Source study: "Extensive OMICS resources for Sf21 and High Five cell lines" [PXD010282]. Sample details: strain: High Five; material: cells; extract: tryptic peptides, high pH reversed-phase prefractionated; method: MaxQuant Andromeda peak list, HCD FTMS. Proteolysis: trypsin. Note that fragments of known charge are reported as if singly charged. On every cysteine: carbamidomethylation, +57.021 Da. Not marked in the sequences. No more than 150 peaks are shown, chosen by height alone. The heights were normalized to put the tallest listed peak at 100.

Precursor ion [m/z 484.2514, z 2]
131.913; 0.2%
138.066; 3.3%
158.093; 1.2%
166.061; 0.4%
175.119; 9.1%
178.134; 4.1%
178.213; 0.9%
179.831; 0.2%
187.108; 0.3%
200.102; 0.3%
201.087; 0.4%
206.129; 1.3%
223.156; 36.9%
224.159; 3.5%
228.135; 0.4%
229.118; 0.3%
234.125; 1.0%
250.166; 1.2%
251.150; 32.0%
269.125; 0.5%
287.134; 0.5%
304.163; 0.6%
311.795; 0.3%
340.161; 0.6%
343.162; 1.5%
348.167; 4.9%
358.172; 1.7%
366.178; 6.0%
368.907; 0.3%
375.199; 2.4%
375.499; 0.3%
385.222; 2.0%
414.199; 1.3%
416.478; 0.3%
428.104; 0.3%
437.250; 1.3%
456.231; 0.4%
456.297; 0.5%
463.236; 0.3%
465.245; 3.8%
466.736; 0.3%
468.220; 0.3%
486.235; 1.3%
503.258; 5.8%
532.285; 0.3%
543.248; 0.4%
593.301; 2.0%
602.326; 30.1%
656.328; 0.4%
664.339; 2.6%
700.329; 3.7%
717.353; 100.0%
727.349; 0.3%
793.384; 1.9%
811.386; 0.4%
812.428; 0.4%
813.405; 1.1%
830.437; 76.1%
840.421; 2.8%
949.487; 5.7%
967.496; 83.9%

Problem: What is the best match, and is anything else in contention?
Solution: {"HLDVQAER": "very strong"}

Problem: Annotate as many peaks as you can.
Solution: 158.093 y1-NH3, 175.119 y1, 200.102 int QA, 201.087 int AE, 223.156 a2, 224.159 a2 M+1, 228.135 int VQ, 229.118 int LD, 251.150 b2, 287.134 y2-NH3, 304.163 y2, 343.162 int DVQ, 348.167 b3-H2O, 358.172 y3-NH3, 366.178 b3, 375.199 y3, 414.199 int DVQA, 437.250 a4, 465.245 b4, 486.235 y4-NH3, 503.258 y4, 593.301 b5, 602.326 y5, 664.339 b6, 700.329 y6-NH3, 717.353 y6, 793.384 b7, 812.428 y7-H2O, 813.405 y7-NH3, 830.437 y7, 967.496 p

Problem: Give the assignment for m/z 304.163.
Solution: m/z 304.163 is assigned as y2, that is, the last 2 residues (ER), charge 1+.

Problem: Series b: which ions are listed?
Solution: b2, b3, b4, b5, b6 and b7.